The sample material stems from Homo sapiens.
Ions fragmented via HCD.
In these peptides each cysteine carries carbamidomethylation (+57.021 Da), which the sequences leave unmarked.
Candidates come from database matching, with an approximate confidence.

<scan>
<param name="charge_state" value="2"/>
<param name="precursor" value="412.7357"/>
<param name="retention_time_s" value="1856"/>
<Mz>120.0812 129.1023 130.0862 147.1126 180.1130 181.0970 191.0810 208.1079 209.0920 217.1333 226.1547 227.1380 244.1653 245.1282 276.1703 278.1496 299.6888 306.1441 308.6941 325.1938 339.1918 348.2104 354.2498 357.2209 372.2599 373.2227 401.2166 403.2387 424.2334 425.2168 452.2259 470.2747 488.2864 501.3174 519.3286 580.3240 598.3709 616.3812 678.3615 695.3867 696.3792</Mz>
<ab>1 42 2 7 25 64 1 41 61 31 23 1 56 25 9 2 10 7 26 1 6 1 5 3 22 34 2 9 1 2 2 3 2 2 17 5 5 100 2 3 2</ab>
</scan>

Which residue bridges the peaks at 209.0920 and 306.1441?
The peaks are 97.0521 apart, matching proline (P) with residue mass 97.0528.

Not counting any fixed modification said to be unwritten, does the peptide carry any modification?
Yes (cyclisation to pyroglutamate on the N-terminus).

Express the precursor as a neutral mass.
Mass (neutral) 823.457 Da, computed as (m/z − 1.00728) × 2.

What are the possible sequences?
- (-17.03)-QPPFKPK | 99%

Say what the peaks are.
120.0812 -> imm(F); 129.1023 -> y1-H2O; 130.0862 -> y1-NH3; 147.1126 -> y1; 181.0970 -> a2; 191.0810 -> b2-H2O; 209.0920 -> b2; 217.1333 -> PF-CO internal; 226.1547 -> y2-H2O; 227.1380 -> y2-NH3; 244.1653 -> y2; 245.1282 -> PF internal; 276.1703 -> FK internal; 278.1496 -> a3; 306.1441 -> b3; 308.6941 -> y5^2; 354.2498 -> y3-H2O; 357.2209 -> y6^2; 372.2599 -> y3; 373.2227 -> PFK internal; 470.2747 -> PPFK internal; 501.3174 -> y4-H2O; 519.3286 -> y4; 616.3812 -> y5; 678.3615 -> b6

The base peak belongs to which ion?
m/z 616.3812: y5, the last 5 residues (PFKPK), charge 1+.

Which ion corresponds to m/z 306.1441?
Ion: b3. m/z: 306.1441. Corresponds to the first 3 residues (QPP), charge 1+.

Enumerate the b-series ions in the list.
b2, b3 and b6.